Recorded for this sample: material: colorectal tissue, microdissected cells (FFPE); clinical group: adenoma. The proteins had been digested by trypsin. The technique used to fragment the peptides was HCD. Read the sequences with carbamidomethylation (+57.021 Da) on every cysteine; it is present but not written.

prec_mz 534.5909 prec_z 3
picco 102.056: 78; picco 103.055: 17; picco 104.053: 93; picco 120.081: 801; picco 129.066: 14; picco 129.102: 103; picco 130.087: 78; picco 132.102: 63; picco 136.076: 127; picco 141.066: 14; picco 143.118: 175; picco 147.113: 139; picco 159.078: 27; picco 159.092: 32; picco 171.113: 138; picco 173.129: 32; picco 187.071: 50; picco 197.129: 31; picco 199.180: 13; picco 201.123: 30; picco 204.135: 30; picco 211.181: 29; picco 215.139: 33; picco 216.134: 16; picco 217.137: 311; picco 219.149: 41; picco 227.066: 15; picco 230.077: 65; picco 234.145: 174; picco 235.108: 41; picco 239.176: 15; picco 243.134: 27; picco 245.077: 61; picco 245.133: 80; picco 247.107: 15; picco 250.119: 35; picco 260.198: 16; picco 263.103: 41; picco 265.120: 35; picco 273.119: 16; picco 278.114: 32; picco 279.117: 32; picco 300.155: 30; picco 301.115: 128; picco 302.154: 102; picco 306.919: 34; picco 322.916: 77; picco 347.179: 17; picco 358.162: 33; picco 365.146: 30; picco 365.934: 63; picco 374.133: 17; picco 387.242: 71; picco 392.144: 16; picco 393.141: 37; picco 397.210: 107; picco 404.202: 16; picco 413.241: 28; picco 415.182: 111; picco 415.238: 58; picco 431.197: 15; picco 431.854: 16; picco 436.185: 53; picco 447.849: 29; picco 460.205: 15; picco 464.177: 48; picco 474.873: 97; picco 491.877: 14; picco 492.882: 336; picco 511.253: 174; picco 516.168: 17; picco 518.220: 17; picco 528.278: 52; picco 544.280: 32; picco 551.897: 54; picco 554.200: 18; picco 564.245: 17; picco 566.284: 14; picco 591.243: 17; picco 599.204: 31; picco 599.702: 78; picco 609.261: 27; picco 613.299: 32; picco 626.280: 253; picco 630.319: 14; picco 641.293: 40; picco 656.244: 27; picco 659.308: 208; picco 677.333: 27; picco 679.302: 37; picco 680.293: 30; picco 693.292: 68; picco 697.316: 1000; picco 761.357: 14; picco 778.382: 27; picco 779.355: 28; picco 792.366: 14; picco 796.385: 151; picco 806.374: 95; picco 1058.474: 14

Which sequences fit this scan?
  MIGLEDFVADNYSK (secure)

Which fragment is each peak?
imm. E: 102.06
imm. M: 104.05
imm. F: 120.08
y1-H2O: 129.10
y1-NH3: 130.09
imm. Y: 136.08
internal-IG-CO: 143.12
y1: 147.11
internal-AD-CO: 159.08
internal-IG: 171.11
internal-AD: 187.07
internal-LE-CO: 215.14
y2-H2O: 216.13
a2: 217.14
internal-ED-H2O: 227.07
internal-DN: 230.08
y2: 234.15
internal-DF-CO: 235.11
internal-LE: 243.13
internal-ED: 245.08
b2: 245.13
internal-NY-CO: 250.12
internal-DF: 263.10
internal-NY: 278.11
internal-GLE: 300.16
internal-ADN: 301.12
b3: 302.15
internal-LED: 358.16
internal-NYS: 365.15
internal-EDF-H2O: 374.13
a4: 387.24
internal-EDF: 392.14
internal-DNY: 393.14
y3: 397.21
internal-IGLE: 413.24
internal-GLED: 415.18
b4: 415.24
internal-ADNY: 464.18
y4: 511.25
b5: 544.28
y5: 626.28
b6-H2O: 641.29
b6: 659.31
y6-H2O: 679.30
y6-NH3: 680.29
y6: 697.32
a7: 778.38
y7-NH3: 779.36
y7: 796.39
b7: 806.37
y9: 1058.47

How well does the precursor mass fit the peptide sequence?
The mass error is +4.1 ppm, as the calculated m/z is 534.5887.

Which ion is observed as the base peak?
You are looking at y6 at m/z 697.316, which corresponds to the last 6 residues (ADNYSK), charge 1+.